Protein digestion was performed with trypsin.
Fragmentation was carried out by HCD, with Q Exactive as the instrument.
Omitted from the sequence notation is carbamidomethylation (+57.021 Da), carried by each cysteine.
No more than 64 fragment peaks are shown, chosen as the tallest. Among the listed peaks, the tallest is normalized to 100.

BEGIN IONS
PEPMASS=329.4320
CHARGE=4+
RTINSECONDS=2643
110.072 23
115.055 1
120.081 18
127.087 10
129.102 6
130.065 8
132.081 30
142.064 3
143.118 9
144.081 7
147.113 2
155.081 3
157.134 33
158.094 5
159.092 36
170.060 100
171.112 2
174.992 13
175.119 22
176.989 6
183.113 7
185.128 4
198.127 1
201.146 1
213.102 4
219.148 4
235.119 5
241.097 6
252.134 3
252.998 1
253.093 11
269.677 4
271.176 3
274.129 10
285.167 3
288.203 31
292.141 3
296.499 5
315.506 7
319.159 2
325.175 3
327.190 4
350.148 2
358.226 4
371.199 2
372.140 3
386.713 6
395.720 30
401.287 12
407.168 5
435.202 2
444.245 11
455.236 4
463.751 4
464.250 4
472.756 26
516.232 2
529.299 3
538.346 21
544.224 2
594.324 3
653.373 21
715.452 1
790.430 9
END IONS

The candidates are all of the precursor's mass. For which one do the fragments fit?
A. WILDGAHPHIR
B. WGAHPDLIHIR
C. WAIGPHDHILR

Choice C (WAIGPHDHILR).

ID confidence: confident, 99%
Explained peaks: 110.072 is immonium H; 127.087 is internal-GP-CO; 143.118 is internal-IG-CO; 155.081 is internal-GP; 157.134 is internal-AI-CO; 158.094 is y1-NH3+; 159.092 is immonium W; 171.112 is internal-IG; 175.119 is y1+; 185.128 is internal-AI; 201.146 is y3++; 235.119 is internal-PH; 253.093 is internal-HD; 269.677 is y4++; 271.176 is y2-NH3+; 288.203 is y2+; 292.141 is internal-GPH; 296.499 is y7+++; 315.506 is y8+++; 325.175 is prec-NH3++++; 327.190 is y5++; 350.148 is internal-PHD; 386.713 is y6-H2O++; 395.720 is y6++; 401.287 is y3+; 407.168 is internal-GPHD; 444.245 is y7++; 463.751 is y8-H2O++; 464.250 is y8-H2O++ 13C; 472.756 is y8++; 529.299 is y9++; 538.346 is y4+; 653.373 is y5+; 790.430 is y6+